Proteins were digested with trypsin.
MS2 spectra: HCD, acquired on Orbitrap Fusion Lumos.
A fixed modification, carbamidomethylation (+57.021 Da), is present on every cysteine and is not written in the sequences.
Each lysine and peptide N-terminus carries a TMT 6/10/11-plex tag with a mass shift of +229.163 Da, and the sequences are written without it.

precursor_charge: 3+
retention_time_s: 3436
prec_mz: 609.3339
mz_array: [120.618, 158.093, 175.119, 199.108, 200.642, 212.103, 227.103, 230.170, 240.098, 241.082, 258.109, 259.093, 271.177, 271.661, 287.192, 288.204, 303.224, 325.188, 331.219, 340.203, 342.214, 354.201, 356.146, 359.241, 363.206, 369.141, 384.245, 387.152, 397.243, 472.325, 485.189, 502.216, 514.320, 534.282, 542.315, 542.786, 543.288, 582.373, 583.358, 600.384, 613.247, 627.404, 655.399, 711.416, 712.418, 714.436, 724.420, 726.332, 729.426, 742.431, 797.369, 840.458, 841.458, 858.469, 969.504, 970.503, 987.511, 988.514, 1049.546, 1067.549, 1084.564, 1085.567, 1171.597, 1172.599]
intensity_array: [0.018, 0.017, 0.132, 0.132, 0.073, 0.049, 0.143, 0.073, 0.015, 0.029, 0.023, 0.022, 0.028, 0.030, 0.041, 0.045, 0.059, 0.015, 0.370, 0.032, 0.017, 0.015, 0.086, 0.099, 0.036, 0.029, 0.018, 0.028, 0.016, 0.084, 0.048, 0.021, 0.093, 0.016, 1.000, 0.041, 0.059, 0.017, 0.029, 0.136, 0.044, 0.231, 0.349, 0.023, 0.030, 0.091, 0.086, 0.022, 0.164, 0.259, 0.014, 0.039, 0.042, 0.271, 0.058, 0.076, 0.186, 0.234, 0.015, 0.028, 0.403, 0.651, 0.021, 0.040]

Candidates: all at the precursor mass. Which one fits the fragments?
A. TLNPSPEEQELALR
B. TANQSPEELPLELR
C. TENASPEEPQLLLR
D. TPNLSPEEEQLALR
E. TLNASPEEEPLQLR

D. Per candidate, the matched b and y ions number 13 for A, 3 for B, 3 for C, 15 for D and 3 for E.

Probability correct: 99%
Explained peaks:
* 175.119 = y1
* 288.204 = y2
* 359.241 = y3
* 472.325 = y4
* 600.384 = y5
* 729.426 = y6
* 858.469 = y7
* 987.511 = y8
* 1084.564 = y9
* 542.786 = y9^2
* 1171.597 = y10
* 331.219 = b1
* 542.315 = b3
* 655.399 = b4
* 742.431 = b5
* 158.093 = y1-NH3
* 271.177 = y2-NH3
* 342.214 = y3-NH3
* 583.358 = y5-NH3
* 711.416 = y6-H2O
* 840.458 = y7-H2O
* 969.504 = y8-H2O
* 724.420 = b5-H2O
* 303.224 = a1
* 514.320 = a3
* 627.404 = a4
* 714.436 = a5
* 199.108 = internal-PE-CO
* 212.103 = internal-PN
* 227.103 = internal-PE
* 240.098 = internal-EQ-H2O
* 241.082 = internal-EE-H2O
* 258.109 = internal-EQ
* 259.093 = internal-EE
* 325.188 = internal-PNL
* 356.146 = internal-PEE
* 369.141 = internal-EEQ-H2O
* 387.152 = internal-EEQ
* 485.189 = internal-PEEE
* 613.247 = internal-PEEEQ
* 726.332 = internal-PEEEQL
* 230.170 = tag ion